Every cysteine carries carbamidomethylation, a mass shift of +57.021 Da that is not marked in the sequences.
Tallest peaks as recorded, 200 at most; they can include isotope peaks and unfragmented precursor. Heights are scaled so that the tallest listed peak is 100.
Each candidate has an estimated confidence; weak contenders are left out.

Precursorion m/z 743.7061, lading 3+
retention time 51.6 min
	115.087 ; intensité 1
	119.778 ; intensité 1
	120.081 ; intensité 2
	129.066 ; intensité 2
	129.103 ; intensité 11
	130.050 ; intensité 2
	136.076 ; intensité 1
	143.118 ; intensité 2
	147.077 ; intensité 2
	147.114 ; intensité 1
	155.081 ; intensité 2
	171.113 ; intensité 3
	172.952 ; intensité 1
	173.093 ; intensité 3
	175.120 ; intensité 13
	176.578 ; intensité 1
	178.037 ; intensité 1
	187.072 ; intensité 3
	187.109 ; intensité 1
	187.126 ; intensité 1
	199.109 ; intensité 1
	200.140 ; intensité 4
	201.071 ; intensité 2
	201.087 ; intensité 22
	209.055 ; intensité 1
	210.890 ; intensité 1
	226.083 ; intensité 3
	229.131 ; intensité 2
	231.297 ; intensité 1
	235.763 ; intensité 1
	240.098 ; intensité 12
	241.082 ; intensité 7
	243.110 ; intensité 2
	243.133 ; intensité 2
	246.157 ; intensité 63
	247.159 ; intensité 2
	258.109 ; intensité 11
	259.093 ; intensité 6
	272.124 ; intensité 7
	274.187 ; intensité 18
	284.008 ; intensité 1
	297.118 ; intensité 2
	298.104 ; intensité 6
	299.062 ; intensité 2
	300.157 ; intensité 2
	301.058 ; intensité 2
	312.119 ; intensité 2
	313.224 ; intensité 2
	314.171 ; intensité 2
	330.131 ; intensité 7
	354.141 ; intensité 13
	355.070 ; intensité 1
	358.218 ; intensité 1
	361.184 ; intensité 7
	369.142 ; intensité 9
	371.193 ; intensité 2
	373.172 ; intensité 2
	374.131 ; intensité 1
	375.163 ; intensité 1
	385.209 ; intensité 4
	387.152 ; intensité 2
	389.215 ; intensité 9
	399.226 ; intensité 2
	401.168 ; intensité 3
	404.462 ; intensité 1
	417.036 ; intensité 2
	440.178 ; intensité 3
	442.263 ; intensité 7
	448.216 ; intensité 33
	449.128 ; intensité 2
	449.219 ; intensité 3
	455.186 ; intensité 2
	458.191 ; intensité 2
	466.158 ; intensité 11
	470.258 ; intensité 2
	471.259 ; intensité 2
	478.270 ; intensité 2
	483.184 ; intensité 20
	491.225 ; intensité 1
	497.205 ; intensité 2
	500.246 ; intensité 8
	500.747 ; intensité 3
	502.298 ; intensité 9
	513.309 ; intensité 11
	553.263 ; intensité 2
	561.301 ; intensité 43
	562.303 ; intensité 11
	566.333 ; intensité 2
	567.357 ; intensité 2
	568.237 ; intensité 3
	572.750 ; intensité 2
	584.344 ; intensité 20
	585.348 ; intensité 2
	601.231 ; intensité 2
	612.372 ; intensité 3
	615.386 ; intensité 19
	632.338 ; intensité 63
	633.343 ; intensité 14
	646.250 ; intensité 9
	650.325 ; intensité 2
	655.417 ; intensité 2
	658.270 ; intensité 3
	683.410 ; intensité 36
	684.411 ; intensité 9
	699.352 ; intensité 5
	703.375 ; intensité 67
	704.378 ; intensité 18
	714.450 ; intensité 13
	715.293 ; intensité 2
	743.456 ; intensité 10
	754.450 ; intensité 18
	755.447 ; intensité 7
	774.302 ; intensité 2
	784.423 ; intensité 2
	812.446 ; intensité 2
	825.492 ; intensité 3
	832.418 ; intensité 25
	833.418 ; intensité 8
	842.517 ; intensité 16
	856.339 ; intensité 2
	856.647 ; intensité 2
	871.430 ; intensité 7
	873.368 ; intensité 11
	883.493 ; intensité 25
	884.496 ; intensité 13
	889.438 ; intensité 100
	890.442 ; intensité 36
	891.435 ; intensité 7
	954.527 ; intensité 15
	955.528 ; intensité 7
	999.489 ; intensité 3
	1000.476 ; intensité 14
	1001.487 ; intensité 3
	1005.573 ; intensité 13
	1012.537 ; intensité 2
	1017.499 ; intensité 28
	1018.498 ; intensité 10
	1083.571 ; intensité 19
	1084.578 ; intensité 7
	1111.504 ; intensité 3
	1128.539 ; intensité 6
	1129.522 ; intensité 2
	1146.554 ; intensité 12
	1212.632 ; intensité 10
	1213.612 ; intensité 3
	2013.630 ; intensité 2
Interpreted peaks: y9 = 889.438, y7 = 703.375, y2 = 246.157, y6 = 632.338, y5 = 561.301, b7 = 683.410, y9 13C = 890.442, y4 = 448.216, y10 = 1017.499, y8 = 832.418, b9 = 883.493, internal EA = 201.087, b6 = 584.344, b11 = 1083.571, y7 13C = 704.378, b8 = 754.450, b10 = 954.527, y6 13C = 633.343, y10-NH3 = 1000.476, y1 = 175.120, b9 13C = 884.496, internal Q(+0.98)Q = 258.109, y5 13C = 562.303, b5 = 513.309, y10 13C = 1018.498, b7 13C = 684.411, internal EQ(+0.98)Q-H2O = 369.142, y8 13C = 833.418, y10-H2O++ = 500.246, b4 = 442.263, y3 = 361.184, internal EAA = 272.124, internal EQ(+0.98)-H2O = 241.082, b11 13C = 1084.578, internal EAE = 330.131, y9-H2O = 871.430, b8 13C = 755.447, b10 13C = 955.528, internal EQ(+0.98) = 259.093, y11-H2O = 1128.539, b14++ = 699.352, b2 = 200.140, internal LEAA = 385.209, y10-H2O++ 13C = 500.747, y4 13C = 449.219, internal GE = 187.072, internal EA-CO = 173.093, internal AEAE = 401.168, y10-NH3 13C = 1001.487, internal AV = 171.113, y10-H2O = 999.489, internal EAE-H2O = 312.119, b6-H2O = 566.333, internal EAAV = 371.193, y2 13C = 247.159, internal EQ(+0.98)Q = 387.152, internal AV-CO = 143.118, y11-NH3 = 1129.522, a7 = 655.417, b6 13C = 585.348, internal VAE = 300.157, internal LEA = 314.171, b3 = 313.224, y2-NH3 = 229.131, internal AEQ(+0.98)Q = 458.191, internal LE = 243.133
Best match: AKLEAAVAEAEQ(+0.98)QGEAALSDAR [0.99]
Formula: C92H153N27O37
Monoisotopic mass: 2228.0921 Da
Mass error: +2.0 ppm
From protein: Keratin, type II cuticular Hb5 (KRT85, P78386)
Species: Homo sapiens
Residues whose order the peaks leave open: A1-K2

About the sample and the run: The material is from Homo sapiens. Protease: trypsin. Acquired with HCD fragmentation.